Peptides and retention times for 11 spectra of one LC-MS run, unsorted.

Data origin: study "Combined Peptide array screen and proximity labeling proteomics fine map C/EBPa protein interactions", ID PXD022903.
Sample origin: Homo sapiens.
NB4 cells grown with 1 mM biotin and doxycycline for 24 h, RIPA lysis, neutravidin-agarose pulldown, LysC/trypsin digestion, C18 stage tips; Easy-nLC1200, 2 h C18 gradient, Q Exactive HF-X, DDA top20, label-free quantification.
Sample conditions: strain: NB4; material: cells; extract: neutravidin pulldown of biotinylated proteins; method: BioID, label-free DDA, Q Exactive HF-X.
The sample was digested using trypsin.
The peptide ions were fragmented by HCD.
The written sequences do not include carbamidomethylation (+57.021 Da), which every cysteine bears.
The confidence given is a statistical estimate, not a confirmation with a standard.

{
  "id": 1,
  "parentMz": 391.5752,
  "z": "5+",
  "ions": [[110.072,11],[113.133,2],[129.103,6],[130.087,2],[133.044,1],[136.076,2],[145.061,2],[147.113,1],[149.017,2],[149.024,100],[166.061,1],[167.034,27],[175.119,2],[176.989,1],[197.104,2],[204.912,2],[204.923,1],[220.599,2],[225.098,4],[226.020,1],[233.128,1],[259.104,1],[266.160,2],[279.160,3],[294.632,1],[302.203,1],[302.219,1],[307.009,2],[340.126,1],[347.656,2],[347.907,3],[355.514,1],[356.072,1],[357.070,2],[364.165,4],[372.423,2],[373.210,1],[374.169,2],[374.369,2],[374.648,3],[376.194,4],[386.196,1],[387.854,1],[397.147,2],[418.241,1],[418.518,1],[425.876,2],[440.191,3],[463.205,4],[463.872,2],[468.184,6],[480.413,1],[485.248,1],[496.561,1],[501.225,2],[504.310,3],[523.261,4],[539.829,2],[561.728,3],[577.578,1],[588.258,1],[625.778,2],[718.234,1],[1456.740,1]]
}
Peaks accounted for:
- 147.113: y_1+
- 364.165: y_3+
- 501.225: y_4+
- 588.258: y_5+
- 294.632: y_5++
- 374.648: y_6++
- 561.728: y_9++
- 625.778: y_10++
- 463.205: y_11+++
- 374.169: y_16^5
- 225.098: b_2+
- 340.126: b_3+
- 397.147: b_4+
- 468.184: b_5+
- 129.103: y_1-H2O+
- 130.087: y_1-NH3+
- 197.104: a_2+
- 440.191: a_5+
- 110.072: H immonium
- 133.044: C(cam) immonium
- 136.076: Y immonium
- 374.369: y_16^5 M+1
ID: SHDGAVHKPYNCSHCGK [0.99]
Elution time: 7.5 minutes

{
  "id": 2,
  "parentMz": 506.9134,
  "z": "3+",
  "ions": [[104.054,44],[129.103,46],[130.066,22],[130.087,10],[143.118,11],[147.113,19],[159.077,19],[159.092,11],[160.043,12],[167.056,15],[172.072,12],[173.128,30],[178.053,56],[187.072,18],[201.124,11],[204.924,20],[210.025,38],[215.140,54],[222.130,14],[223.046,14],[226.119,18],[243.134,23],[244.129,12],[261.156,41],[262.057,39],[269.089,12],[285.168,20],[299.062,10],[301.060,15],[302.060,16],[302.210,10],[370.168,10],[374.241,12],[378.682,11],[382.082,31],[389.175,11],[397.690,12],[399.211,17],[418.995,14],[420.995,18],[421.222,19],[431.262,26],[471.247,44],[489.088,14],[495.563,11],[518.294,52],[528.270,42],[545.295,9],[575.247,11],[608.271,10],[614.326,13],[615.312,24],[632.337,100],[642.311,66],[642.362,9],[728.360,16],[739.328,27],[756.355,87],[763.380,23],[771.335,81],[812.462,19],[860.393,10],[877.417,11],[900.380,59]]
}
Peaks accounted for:
- 147.113: y_1+
- 261.156: y_2+
- 374.241: y_3+
- 431.262: y_4+
- 518.294: y_5+
- 632.337: y_6+
- 763.380: y_7+
- 877.417: y_8+
- 285.168: b_3+
- 471.247: b_4+
- 528.270: b_5+
- 642.311: b_6+
- 756.355: b_7+
- 378.682: b_7++
- 129.103: y_1-H2O+
- 130.087: y_1-NH3+
- 244.129: y_2-NH3+
- 614.326: y_6-H2O+
- 615.312: y_6-NH3+
- 860.393: y_8-NH3+
- 739.328: b_7-NH3+
- 370.168: b_7-NH3++
- 728.360: a_7+
- 172.072: int. GN
- 104.054: M immonium
- 159.092: W immonium
ID: RGAWGNNMNSGLNK [0.99]
Elution time: 24.1 minutes

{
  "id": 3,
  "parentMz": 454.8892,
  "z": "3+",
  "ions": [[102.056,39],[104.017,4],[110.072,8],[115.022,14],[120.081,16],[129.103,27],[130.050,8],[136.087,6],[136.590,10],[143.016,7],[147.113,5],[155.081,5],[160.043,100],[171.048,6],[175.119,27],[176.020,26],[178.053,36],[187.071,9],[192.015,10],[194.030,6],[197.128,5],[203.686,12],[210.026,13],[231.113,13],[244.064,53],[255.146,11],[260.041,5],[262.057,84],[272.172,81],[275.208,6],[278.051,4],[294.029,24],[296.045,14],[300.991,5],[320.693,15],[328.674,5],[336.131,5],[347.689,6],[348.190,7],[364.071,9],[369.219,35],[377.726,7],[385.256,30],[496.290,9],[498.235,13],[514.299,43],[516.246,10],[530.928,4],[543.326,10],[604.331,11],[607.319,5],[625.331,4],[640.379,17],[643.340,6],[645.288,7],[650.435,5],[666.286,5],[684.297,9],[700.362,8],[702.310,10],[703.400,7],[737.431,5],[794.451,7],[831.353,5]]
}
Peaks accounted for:
- 175.119: y_1+
- 272.172: y_2+
- 136.590: y_2++
- 385.256: y_3+
- 514.299: y_4+
- 643.340: y_5+
- 700.362: y_6+
- 255.146: y_2-NH3+
- 496.290: y_4-H2O+
- 625.331: y_5-H2O+
- 516.246: b_4-H2O+
- 645.288: b_5-H2O+
- 702.310: b_6-H2O+
- 831.353: b_7-H2O+
- 102.056: a_1+
- 120.081: F immonium
ID: EFKEEGEEIPR [0.99]
Elution time: 33.5 minutes

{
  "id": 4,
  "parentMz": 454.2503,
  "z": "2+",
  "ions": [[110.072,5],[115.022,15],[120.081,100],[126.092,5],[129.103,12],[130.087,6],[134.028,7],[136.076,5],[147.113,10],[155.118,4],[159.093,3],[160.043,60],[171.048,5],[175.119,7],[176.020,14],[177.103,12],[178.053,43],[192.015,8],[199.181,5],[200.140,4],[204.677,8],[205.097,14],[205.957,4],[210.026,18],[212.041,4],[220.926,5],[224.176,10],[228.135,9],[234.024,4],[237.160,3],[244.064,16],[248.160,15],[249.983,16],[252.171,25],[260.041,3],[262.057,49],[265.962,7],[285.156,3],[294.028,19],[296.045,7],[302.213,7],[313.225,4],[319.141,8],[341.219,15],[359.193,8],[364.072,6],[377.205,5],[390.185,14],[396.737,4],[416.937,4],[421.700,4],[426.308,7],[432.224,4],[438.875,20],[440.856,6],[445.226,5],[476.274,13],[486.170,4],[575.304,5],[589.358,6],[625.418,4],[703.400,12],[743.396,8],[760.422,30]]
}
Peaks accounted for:
- 147.113: y_1+
- 248.160: y_2+
- 377.205: y_3+
- 476.274: y_4+
- 589.358: y_5+
- 703.400: y_6+
- 760.422: y_7+
- 205.097: b_2+
- 319.141: b_3+
- 432.224: b_4+
- 129.103: y_1-H2O+
- 130.087: y_1-NH3+
- 359.193: y_3-H2O+
- 743.396: y_7-NH3+
- 177.103: a_2+
- 285.156: int. GNL
- 120.081: F immonium
ID: FGNLVETK [0.99]
Elution time: 35.4 minutes

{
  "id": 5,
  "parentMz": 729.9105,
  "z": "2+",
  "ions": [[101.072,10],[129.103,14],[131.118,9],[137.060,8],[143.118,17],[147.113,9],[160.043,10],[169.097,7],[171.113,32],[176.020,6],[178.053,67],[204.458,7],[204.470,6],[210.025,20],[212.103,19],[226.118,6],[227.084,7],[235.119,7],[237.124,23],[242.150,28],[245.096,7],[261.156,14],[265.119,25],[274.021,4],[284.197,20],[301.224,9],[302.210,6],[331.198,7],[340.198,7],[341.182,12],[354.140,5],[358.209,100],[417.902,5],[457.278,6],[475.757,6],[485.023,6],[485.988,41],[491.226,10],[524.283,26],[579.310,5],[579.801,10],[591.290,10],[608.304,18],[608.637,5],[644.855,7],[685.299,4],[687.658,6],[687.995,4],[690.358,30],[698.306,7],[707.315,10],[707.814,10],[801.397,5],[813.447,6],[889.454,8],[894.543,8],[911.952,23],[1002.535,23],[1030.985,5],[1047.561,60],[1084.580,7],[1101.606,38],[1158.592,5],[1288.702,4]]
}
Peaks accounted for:
- 147.113: y_1+
- 261.156: y_2+
- 358.209: y_3+
- 457.278: y_4+
- 813.447: y_7+
- 475.757: y_8++
- 1047.561: y_9+
- 524.283: y_9++
- 1288.702: y_11+
- 644.855: y_11++
- 171.113: b_2+
- 284.197: b_3+
- 889.454: b_8+
- 1002.535: b_9+
- 1101.606: b_10+
- 129.103: y_1-H2O+
- 340.198: y_3-H2O+
- 341.182: y_3-NH3+
- 1158.592: y_10-NH3+
- 579.310: y_10-H2O++
- 579.801: y_10-NH3++
- 1084.580: b_10-NH3+
- 143.118: a_2+
- 212.103: int. PN
- 226.118: int. QP
- 235.119: int. PH
- 242.150: int. LQ
- 591.290: int. PHENI
- 690.358: int. PHENIV
- 101.072: Q immonium
ID: AVLQPHENIVPNK [0.99]
Elution time: 35.9 minutes

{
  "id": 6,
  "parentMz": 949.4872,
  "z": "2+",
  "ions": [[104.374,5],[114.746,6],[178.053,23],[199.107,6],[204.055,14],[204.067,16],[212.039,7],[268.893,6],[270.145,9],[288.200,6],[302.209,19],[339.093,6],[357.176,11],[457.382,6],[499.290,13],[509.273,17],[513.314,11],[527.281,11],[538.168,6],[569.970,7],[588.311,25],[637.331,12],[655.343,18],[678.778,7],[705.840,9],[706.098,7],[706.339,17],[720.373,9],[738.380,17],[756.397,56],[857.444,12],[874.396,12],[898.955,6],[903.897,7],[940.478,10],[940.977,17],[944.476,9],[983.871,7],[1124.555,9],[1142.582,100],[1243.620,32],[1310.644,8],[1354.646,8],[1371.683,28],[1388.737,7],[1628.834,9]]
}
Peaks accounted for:
- 588.311: y_6+
- 857.444: y_9+
- 944.476: y_10+
- 1243.620: y_13+
- 1371.683: y_14+
- 1628.834: y_17+
- 898.955: y_19++
- 199.107: b_2+
- 270.145: b_3+
- 357.176: b_4+
- 527.281: b_6+
- 655.343: b_7+
- 756.397: b_8+
- 1142.582: b_12+
- 1310.644: b_14+
- 1354.646: y_14-NH3+
- 509.273: b_6-H2O+
- 637.331: b_7-H2O+
- 738.380: b_8-H2O+
- 1124.555: b_12-H2O+
- 499.290: a_6+
- 940.478: parent-H2O++
- 940.977: parent-NH3++
ID: TPASGLQTPTSTPAPGSATR [0.99]
Elution time: 40.6 minutes

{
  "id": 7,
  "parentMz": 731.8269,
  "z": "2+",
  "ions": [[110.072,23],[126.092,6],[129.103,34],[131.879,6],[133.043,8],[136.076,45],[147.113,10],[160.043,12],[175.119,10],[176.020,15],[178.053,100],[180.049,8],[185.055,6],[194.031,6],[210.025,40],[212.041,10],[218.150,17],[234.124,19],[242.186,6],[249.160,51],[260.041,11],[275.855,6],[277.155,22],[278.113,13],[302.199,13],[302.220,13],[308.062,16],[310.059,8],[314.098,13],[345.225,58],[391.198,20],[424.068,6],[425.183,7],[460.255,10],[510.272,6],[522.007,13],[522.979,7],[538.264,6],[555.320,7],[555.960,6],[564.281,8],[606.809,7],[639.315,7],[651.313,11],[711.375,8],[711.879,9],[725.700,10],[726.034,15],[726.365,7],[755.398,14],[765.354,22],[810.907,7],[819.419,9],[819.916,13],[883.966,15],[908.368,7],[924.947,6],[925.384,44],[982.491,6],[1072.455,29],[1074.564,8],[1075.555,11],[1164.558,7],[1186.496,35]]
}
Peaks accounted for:
- 147.113: y_1+
- 218.150: y_2+
- 564.281: y_5+
- 651.313: y_6+
- 765.354: y_7+
- 925.384: y_8+
- 1072.455: y_9+
- 1186.496: y_10+
- 277.155: b_2+
- 391.198: b_3+
- 538.264: b_4+
- 129.103: y_1-H2O+
- 908.368: y_8-NH3+
- 249.160: a_2+
- 510.272: a_4+
- 425.183: int. YNF
- 133.043: C(cam) immonium
- 136.076: Y immonium
ID: LYNFCNSSCVAK [0.99]
Elution time: 43.7 minutes

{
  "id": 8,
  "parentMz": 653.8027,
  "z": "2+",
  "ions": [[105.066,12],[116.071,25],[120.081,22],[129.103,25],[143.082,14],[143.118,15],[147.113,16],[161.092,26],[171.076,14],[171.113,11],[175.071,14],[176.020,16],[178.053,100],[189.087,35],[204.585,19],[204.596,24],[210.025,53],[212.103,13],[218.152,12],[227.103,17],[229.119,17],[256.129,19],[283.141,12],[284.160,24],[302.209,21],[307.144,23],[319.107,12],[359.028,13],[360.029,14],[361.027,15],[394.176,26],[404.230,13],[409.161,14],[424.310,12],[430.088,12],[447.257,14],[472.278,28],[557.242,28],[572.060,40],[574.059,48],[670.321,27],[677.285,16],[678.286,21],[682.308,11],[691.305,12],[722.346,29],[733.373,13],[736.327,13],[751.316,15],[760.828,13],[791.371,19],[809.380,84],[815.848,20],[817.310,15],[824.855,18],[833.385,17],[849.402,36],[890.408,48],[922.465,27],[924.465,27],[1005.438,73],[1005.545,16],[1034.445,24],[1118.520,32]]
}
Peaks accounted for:
- 147.113: y_1+
- 307.144: y_2+
- 394.176: y_3+
- 557.242: y_4+
- 670.321: y_5+
- 833.385: y_6+
- 890.408: y_7+
- 1005.438: y_8+
- 1118.520: y_9+
- 189.087: b_2+
- 129.103: y_1-H2O+
- 171.076: b_2-H2O+
- 284.160: b_3-H2O+
- 161.092: a_2+
ID: STLDGYLYSCK [0.99]
Elution time: 57.9 minutes

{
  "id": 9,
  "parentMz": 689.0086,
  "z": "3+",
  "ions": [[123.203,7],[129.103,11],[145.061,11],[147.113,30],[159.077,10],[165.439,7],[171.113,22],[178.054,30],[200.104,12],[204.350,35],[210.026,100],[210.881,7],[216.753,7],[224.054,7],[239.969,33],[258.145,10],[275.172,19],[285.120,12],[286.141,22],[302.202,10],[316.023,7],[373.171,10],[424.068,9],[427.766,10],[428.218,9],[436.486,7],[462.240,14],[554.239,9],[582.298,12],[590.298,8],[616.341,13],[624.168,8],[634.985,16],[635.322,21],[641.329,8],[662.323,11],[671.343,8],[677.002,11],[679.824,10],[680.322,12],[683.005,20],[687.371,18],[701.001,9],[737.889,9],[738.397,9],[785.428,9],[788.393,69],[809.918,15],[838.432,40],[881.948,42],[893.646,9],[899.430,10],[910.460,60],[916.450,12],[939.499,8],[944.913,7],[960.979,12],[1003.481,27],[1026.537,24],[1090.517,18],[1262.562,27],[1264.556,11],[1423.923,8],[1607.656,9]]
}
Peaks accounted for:
- 147.113: y_1+
- 785.428: y_8+
- 939.499: y_10+
- 1026.537: y_11+
- 687.371: y_14++
- 737.889: y_15++
- 809.918: y_17++
- 838.432: y_18++
- 881.948: y_19++
- 910.460: y_20++
- 960.979: y_21++
- 145.061: b_2+
- 916.450: b_21++
- 129.103: y_1-H2O+
- 285.120: b_4-H2O+
- 1262.562: b_15-H2O+
- 683.005: parent-H2O+++
- 258.145: int. ISG
- 582.298: int. PGRPSS
- 738.397: y_15++ M+1
ID: SGTGSGGSTPHISGPGPGRPSSK [0.98]
Likely interfering peptide: IGDSSQGDNNLQK (2+), giving b_2+ 171.113, y_2+ 275.172, b_3+ 286.141, b_4+ 373.171, y_5+ 616.341, y_7+ 788.393, y_9+ 1003.481, y_10+ 1090.517
Elution time: 16.4 minutes

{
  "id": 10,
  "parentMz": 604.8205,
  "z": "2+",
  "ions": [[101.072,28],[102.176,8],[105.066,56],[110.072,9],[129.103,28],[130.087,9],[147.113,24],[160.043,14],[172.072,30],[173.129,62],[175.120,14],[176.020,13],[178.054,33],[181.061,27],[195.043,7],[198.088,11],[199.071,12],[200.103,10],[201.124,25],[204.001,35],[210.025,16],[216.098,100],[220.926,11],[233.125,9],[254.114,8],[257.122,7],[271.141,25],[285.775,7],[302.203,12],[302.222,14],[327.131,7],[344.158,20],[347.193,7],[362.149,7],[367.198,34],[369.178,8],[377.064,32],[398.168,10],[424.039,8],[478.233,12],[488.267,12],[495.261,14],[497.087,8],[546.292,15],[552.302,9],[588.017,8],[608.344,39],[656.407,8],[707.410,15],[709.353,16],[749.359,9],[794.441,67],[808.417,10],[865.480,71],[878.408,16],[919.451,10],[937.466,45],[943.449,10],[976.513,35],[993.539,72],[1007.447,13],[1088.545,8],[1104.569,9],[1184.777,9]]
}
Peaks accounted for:
- 147.113: y_1+
- 367.198: y_3+
- 495.261: y_4+
- 608.344: y_5+
- 707.410: y_6+
- 794.441: y_7+
- 865.480: y_8+
- 993.539: y_9+
- 216.098: b_2+
- 344.158: b_3+
- 129.103: y_1-H2O+
- 130.087: y_1-NH3+
- 478.233: y_4-NH3+
- 976.513: y_9-NH3+
- 488.267: y_9-H2O++
- 1104.569: y_10-NH3+
- 552.302: y_10-H2O++
- 198.088: b_2-H2O+
- 199.071: b_2-NH3+
- 327.131: b_3-NH3+
- 398.168: b_4-NH3+
- 200.103: int. QA
- 101.072: Q immonium
ID: SQQASVLQGYK [0.99]
Elution time: 31.0 minutes

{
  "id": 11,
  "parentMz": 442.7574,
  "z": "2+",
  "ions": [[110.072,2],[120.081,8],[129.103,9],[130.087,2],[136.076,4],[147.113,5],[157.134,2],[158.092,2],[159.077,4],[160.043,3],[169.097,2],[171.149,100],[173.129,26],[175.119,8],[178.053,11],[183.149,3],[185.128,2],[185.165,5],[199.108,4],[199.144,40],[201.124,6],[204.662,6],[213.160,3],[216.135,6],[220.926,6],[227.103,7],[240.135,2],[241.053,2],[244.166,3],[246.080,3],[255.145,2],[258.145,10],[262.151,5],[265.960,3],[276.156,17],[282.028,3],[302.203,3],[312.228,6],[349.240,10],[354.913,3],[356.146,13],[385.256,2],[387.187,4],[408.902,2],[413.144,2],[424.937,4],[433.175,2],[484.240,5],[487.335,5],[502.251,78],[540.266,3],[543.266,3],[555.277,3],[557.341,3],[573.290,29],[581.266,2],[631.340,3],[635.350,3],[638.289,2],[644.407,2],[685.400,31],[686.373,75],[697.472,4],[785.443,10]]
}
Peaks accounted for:
- 147.113: y_1+
- 276.156: y_2+
- 502.251: y_4+
- 573.290: y_5+
- 686.373: y_6+
- 785.443: y_7+
- 199.144: b_2+
- 312.228: b_3+
- 129.103: y_1-H2O+
- 130.087: y_1-NH3+
- 258.145: y_2-H2O+
- 387.187: y_3-H2O+
- 484.240: y_4-H2O+
- 555.277: y_5-H2O+
- 171.149: a_2+
- 157.134: int. LA-CO
- 169.097: int. AP
- 185.128: int. LA
- 185.165: int. VL-CO
- 199.108: int. PE-CO
- 213.160: int. VL
- 227.103: int. PE
- 356.146: int. PEE
ID: VVLAPEEK [0.99]
Elution time: 27.2 minutes